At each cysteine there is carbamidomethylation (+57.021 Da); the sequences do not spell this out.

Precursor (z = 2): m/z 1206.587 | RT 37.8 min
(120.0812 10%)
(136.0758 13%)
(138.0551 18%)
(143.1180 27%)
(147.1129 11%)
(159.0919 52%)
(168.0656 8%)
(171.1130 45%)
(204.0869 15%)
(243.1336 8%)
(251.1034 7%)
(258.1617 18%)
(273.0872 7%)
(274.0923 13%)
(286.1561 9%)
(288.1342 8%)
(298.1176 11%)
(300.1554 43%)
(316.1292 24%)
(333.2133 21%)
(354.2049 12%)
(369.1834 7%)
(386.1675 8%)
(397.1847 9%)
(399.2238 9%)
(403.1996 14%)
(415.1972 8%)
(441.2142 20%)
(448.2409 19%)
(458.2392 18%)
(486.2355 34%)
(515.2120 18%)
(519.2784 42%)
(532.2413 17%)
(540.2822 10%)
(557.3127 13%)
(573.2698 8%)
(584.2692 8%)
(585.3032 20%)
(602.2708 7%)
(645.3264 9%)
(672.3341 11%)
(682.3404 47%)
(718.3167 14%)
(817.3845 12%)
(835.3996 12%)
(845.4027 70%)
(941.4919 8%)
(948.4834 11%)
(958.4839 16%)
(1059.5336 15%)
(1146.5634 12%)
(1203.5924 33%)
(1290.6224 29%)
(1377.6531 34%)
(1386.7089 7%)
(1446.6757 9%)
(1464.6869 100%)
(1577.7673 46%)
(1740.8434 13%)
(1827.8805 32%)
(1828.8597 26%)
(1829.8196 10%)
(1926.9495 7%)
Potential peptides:
* GLEWVSYISSSGSTIYYADSVK	confident
Modifications: none
Molecular formula: C110H162N24O37
Calculated mass: 2411.1533 Da
Bond coverage: 19 of 21
From protein: Immunoglobulin heavy variable 3-48 (IGHV3-48, P01763)
Location: 63-84
Organism: Homo sapiens
Observed mass: 2411.159 Da
Peak identities: y1+ = 147.1129, y3+ = 333.2133, y4+ = 448.2409, y5+ = 519.2784, y6+ = 682.3404, y7+ = 845.4027, y8+ = 958.4839, y9+ = 1059.5336, y10+ = 1146.5634, y11+ = 1203.5924, y12+ = 1290.6224, y13+ = 1377.6531, y14+ = 1464.6869, y15+ = 1577.7673, y16+ = 1740.8434, y17+ = 1827.8805, y18+ = 1926.9495, b2+ = 171.1130, b3+ = 300.1554, b4+ = 486.2355, b5+ = 585.3032, b6+ = 672.3341, b7+ = 835.3996, b8+ = 948.4834, y14-H2O+ = 1446.6757, b7-H2O+ = 817.3845, a2+ = 143.1180, a4+ = 458.2392, a5+ = 557.3127, int. LE = 243.1336, int. SY = 251.1034, int. WV-CO = 258.1617, int. WV = 286.1561, int. EW-CO = 288.1342, int. EW-H2O = 298.1176, int. EW = 316.1292, int. EWV-H2O = 397.1847, int. EWV = 415.1972, imm Y = 136.0758, imm W = 159.0919

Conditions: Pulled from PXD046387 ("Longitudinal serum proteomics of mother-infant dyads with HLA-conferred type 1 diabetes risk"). Species of origin: Homo sapiens. Sample details: material: serum; clinical group: HLA-conferred type 1 diabetes risk. The proteins were cleaved with trypsin. Spectra were recorded on Q Exactive HF using HCD fragmentation.